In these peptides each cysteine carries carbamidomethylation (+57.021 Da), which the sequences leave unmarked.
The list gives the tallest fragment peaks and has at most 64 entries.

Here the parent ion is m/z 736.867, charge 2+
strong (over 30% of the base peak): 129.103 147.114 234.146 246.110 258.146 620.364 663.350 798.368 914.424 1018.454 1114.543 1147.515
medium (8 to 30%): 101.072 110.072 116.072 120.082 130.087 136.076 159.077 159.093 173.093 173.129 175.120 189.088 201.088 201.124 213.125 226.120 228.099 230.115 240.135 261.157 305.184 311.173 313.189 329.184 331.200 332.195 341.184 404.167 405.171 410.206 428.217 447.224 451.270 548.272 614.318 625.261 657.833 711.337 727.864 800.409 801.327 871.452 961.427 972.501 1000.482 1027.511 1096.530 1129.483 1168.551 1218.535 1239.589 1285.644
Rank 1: TGSISIINSSGEASK plus a sodium ion in place of a proton (+21.982 Da), site not determined - probable
Taxon: Candida albicans
Fragment ions: 147.114 -> y1 | 234.146 -> y2 | 305.184 -> y3 | 914.424 -> y9 | 1027.511 -> y10 | 1114.543 -> y11 | 614.318 -> y12 2+ | 657.833 -> y13 2+ | 159.077 -> b2 | 246.110 -> b3 | 1168.551 -> b12 | 1239.589 -> b13 | 129.103 -> y1-H2O | 130.087 -> y1-NH3 | 1096.530 -> y11-H2O | 228.099 -> b3-H2O | 341.184 -> b4-H2O | 428.217 -> b5-H2O | 727.864 -> precursor-H2O 2+ | 240.135 -> internal-GSI-H2O | 258.146 -> internal-GSI

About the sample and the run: Taxon: Candida albicans. The sample: material: isolated mitochondria; extract: FASP trypsin digest. Digestion: trypsin. How were the spectra acquired? On LTQ Orbitrap Elite, using HCD.